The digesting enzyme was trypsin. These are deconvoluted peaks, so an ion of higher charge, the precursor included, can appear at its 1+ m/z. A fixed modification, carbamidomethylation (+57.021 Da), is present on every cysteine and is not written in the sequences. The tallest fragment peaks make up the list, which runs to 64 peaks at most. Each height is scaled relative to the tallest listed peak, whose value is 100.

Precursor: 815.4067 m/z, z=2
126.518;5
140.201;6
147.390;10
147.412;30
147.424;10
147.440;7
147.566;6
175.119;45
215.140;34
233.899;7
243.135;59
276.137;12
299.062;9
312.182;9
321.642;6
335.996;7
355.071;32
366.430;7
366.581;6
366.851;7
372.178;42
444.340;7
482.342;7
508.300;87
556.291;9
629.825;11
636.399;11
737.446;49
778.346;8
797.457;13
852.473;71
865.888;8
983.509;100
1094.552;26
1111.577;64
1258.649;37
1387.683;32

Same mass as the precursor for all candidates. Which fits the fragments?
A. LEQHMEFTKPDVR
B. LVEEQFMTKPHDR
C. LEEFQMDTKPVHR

C. The b and y ions that match come to 3 for A, 1 for B and 15 for C.

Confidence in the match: very high
Matched peaks: y(1) at 175.119, a(2) at 215.140, b(2) at 243.135, internal-FQ at 276.137, y(2) at 312.182, b(3) at 372.178, y(4) at 508.300, y(9)^2+ at 556.291, y(10)^2+ at 629.825, y(5) at 636.399, y(6) at 737.446, b(6) at 778.346, y(7) at 852.473, y(8) at 983.509, y(9)-NH3 at 1094.552, y(9) at 1111.577, y(10) at 1258.649, y(11) at 1387.683